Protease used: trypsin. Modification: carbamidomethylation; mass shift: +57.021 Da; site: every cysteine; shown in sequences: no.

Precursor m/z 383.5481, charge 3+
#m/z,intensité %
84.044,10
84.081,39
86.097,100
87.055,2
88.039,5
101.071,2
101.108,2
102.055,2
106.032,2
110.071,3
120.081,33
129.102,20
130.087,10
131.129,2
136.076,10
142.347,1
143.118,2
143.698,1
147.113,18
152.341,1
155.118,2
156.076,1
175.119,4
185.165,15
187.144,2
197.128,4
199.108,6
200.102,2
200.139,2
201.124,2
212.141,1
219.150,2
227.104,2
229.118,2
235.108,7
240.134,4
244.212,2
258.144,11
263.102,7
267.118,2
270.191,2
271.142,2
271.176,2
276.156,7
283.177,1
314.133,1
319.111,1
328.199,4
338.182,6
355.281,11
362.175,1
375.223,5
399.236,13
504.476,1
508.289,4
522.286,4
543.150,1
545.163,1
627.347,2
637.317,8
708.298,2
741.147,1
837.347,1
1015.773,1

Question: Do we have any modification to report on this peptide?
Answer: Modifications to report: none.

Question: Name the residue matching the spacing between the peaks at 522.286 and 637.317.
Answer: The residue mass of aspartate (D) is 115.027, which matches the gap of 115.031.

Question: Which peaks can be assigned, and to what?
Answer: imm. E-18 (84.04); imm. K-17 (84.08); imm. L/I (86.10); imm. D (88.04); imm. Q (101.07); a1 (101.11); imm. E (102.06); imm. F (120.08); y1-18 (129.10); y1-17 (130.09); y1 (147.11); int. AQ (200.10); b2 (200.14); int. LD-28 (201.12); int. LD (229.12); int. DF-28 (235.11); y2-18 (258.14); int. DF (263.10); int. AQA (271.14); y2 (276.16); b3 (328.20); y3 (375.22); b4 (399.24); y4 (522.29); b6 (627.35); y5 (637.32)

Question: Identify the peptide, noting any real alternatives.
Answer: KAQALDFVEK
Match confidence: 99%
Next best: none in contention

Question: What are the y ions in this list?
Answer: y1, y2, y3, y4 and y5.

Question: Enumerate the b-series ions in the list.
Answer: b2, b3, b4 and b6.

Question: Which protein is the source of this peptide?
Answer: ABC transporter ATP-binding protein (HG562_02060, A0AAE7PEM3, Helicobacter pylori), residues 448 to 457; it is shared, with other genes numbering 35.